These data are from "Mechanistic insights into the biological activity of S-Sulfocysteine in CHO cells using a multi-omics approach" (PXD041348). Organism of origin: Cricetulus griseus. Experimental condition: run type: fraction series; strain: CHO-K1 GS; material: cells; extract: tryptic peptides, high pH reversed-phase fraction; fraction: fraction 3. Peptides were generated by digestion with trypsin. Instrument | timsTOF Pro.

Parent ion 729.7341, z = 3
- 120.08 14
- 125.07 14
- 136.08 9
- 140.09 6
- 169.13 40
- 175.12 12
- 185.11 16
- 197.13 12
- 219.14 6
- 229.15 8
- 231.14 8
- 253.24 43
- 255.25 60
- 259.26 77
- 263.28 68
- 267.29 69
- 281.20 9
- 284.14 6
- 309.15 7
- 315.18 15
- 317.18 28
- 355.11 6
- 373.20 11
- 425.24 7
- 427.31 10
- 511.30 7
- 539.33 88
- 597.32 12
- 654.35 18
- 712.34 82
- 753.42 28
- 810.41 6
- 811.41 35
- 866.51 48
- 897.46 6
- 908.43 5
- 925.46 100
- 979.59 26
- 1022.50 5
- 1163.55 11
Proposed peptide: [+304.2071]-YEDVNPWLLVDPVAPR (confidence 99%)
Modified residues: a TMTpro tag on the N-terminus
Molecular formula: C96[13C]7H156N22[15N]2O28
Calculated monoisotopic mass: 2186.1696 Da
Error: +4.9 ppm
Intensity explained: 52%
Bonds covered: 11 of 15
Order not shown by the fragments: Y1-E2, P12-P15
Marked peaks: 925.46 b5; 539.33 y5; 712.34 b3; 866.51 y8; 169.13 internal-PV-CO; 811.41 b4; 753.42 y7; 979.59 y9; 654.35 y6; 597.32 b2; 197.13 internal-PV; 175.12 y1; 136.08 Y immonium; 425.24 y8-NH3²⁺; 897.46 a5; 1022.50 b6; 908.43 b5-NH3